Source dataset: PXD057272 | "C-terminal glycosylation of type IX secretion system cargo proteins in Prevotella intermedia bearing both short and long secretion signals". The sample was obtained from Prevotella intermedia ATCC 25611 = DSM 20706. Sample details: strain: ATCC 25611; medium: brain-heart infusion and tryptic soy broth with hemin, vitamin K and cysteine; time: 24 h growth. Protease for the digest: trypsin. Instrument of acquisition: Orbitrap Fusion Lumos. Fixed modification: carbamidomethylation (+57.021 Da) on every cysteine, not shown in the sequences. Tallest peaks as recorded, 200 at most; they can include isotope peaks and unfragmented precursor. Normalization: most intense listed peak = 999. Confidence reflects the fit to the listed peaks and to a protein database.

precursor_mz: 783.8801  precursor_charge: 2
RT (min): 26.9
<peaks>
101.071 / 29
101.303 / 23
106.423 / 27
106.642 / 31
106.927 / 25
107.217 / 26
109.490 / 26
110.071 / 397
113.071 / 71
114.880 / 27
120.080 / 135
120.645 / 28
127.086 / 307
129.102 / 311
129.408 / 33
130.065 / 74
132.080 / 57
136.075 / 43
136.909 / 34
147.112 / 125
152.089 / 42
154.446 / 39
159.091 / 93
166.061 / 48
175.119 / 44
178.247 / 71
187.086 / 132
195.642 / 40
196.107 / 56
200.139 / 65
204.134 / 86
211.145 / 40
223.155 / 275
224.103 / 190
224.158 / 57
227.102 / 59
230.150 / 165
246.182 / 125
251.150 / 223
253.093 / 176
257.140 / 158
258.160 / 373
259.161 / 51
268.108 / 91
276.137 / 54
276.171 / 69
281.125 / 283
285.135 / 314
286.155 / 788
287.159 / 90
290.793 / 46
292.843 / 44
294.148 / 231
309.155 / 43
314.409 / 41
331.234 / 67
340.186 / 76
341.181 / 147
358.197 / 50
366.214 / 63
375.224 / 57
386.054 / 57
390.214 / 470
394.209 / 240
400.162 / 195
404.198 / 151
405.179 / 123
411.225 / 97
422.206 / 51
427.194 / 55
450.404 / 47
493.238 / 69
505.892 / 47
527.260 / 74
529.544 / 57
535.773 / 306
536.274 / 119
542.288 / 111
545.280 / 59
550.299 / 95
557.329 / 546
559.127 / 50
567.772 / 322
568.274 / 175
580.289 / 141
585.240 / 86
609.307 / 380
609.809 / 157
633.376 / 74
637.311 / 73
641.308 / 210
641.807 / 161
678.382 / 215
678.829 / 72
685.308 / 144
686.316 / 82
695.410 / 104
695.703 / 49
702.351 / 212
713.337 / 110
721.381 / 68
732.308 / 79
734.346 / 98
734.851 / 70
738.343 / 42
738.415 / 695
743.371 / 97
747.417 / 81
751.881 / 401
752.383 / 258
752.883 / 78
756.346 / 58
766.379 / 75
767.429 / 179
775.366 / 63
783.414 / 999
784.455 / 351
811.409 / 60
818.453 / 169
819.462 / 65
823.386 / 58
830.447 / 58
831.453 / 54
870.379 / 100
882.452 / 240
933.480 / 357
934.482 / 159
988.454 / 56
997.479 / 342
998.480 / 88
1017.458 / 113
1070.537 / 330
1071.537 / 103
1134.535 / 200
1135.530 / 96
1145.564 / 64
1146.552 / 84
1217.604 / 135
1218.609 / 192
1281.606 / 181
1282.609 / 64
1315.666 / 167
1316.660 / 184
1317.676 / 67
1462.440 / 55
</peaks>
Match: VWFHDANFKQM[Oxidation]K
Probability: 99%
Modified residues: oxidation on M11
Explained intensity: 51%
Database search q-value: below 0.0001
Neutral mass: 1565.746 Da
Residues the ladder does not order: N7-F8
Ions assigned: 147.11 is y1+, 294.15 is y2+, 422.21 is y3+, 550.30 is y4+, 811.41 is y6+, 882.45 is y7+, 997.48 is y8+, 1134.54 is y9+, 567.77 is y9++, 1281.61 is y10+, 641.31 is y10++, 734.35 is y11++, 286.16 is b2+, 685.31 is b5+, 756.35 is b6+, 1017.46 is b8+, 1145.56 is b9+, 637.31 is b10++, 129.10 is y1-H2O+, 230.15 is y2-CH4SO+, 276.14 is y2-H2O+, 404.20 is y3-H2O+, 405.18 is y3-NH3+, 633.38 is y5-CH4SO+, 747.42 is y6-CH4SO+, 818.45 is y7-CH4SO+, 933.48 is y8-CH4SO+, 1070.54 is y9-CH4SO+, 535.77 is y9-CH4SO++, 1217.60 is y10-CH4SO+, 609.31 is y10-CH4SO++, 702.35 is y11-CH4SO++, 738.34 is b6-H2O+, 258.16 is a2+, 751.88 is prec-CH4SO++, 775.37 is prec-NH3++, 390.21 is internal-NFK, 400.16 is internal-FHD, 101.07 is Imm-Q, 110.07 is Imm-H, 120.08 is Imm-F, 159.09 is Imm-W, 259.16 is a2+ M+1, 287.16 is b2+ M+1, 536.27 is y9-CH4SO++ M+1, 568.27 is y9++ M+1, 609.81 is y10-CH4SO++ M+1, 641.81 is y10++ M+1, 686.32 is b5+ M+1, 734.85 is y11++ M+1, 752.38 is prec-CH4SO++ M+1, 752.88 is prec-CH4SO++ M+2, 819.46 is y7-CH4SO+ M+1, 934.48 is y8-CH4SO+ M+1, 998.48 is y8+ M+1, 1071.54 is y9-CH4SO+ M+1, 1135.53 is y9+ M+1, 1218.61 is y10-CH4SO+ M+1, 1282.61 is y10+ M+1